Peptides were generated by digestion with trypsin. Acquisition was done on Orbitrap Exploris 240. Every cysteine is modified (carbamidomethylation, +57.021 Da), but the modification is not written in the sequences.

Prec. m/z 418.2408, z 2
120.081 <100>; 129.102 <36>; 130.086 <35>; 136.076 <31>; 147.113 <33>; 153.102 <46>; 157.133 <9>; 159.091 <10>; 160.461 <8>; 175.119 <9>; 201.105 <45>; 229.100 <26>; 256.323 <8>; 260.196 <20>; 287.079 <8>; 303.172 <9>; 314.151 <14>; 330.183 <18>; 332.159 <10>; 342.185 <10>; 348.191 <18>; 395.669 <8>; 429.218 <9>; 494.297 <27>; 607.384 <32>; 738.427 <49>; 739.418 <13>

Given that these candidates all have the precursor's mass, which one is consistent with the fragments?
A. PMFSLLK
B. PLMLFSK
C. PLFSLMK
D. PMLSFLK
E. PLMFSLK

(D)

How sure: 99%
Peak assignments: 120.081 [immonium F] | 129.102 [y(1)-18] | 130.086 [y(1)-17] | 147.113 [y(1)] | 201.105 [a(2)] | 229.100 [b(2)] | 260.196 [y(2)] | 330.183 [internal LSF-18] | 342.185 [b(3)] | 348.191 [internal LSF] | 429.218 [b(4)] | 494.297 [y(4)] | 607.384 [y(5)] | 738.427 [y(6)]